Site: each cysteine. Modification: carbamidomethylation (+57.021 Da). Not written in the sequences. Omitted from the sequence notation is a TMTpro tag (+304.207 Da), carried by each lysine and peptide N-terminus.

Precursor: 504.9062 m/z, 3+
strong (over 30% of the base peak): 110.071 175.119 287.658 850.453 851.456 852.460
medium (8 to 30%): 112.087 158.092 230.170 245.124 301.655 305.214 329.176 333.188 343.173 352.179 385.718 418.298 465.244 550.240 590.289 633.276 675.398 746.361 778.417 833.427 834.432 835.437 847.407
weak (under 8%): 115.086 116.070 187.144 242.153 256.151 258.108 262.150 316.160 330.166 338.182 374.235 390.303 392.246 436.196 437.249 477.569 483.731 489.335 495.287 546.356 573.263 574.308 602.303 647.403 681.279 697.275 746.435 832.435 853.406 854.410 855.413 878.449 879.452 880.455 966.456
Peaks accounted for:
110.07,H immonium
112.09,R-NH3 immonium
158.09,y1-NH3
175.12,y1
301.66,b2++
305.21,intact tag
343.17,b3-H2O++
352.18,b3++
436.20,y3
437.25,a1
465.24,b1
550.24,y4
574.31,a2
602.30,b2
633.28,y5-CH4SO
697.28,y5
746.36,y6-CH4SO
847.41,y7-CH4SO
Best match: CHTIM[Oxidation]NCTR, almost certain
PTMs: oxidation on M5; Calculated monoisotopic mass: 1511.6968 Da; Precursor error: -0.0 ppm; Bonds covered: 7 of 8; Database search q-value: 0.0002; From protein: Succinate dehydrogenase [ubiquinone] iron-sulfur subunit, mitochondrial (SDHB, P21912); Position in protein: 243-251; Observed mass: 1511.697 Da
Apparently also in the isolation window: IAGEASR [z=2] - y2 262.15, y3 333.19, b2 489.34, b3 546.36, y6 590.29, b4 675.40, b5 746.44

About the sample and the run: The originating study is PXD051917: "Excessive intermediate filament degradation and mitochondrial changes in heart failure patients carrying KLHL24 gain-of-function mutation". The biological material was derived from Homo sapiens. Digestion enzyme: trypsin. Fragmentation by HCD; spectra measured on Orbitrap Exploris 480.